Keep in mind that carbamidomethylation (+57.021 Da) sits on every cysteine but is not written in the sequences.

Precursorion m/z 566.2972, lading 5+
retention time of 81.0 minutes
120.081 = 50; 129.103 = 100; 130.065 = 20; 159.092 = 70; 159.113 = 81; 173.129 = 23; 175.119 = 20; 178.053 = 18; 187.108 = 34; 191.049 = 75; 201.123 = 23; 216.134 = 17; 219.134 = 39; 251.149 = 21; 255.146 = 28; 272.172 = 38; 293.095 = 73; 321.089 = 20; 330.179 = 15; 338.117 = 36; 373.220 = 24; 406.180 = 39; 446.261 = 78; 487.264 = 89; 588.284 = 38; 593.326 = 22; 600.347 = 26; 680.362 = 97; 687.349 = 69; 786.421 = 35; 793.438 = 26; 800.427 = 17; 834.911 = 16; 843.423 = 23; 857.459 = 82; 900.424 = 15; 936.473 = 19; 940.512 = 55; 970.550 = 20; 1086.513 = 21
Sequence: KLGCEVLGVSVDSQFTHLAWINTPR (prob. 0.99)
Modified residues: only the fixed ones
Formula: C126H199N35O37S
Theoretical neutral mass: 2826.4487 Da
Error: +0.3 ppm
Matched intensity: 50%
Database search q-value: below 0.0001
Protein's organism: Homo sapiens
Order not fixed by the main ion series: K1-E5, S10-V11, D12-H17, L18-A19
Marked peaks: 175.119 is y1+, 272.172 is y2+, 373.220 is y3+, 487.264 is y4+, 600.347 is y5+, 786.421 is y6+, 970.550 is y8+, 843.423 is y14++, 936.473 is y16++, 588.284 is b5+, 687.349 is b6+, 800.427 is b7+, 857.459 is b8+, 255.146 is y2-NH3+, 834.911 is y14-NH3++, 159.113 is int VS-CO, 187.108 is int VS, 251.149 is int HL, 120.081 is F immonium, 159.092 is W immonium

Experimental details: The biological source of the sample is Homo sapiens. Sample details: material: subcutaneous abdominal adipose tissue; clinical group: morbid obesity; time: baseline (at surgery). Cleavage enzyme: trypsin. The instrument in this experiment was Q Exactive HF; ions were fragmented by HCD.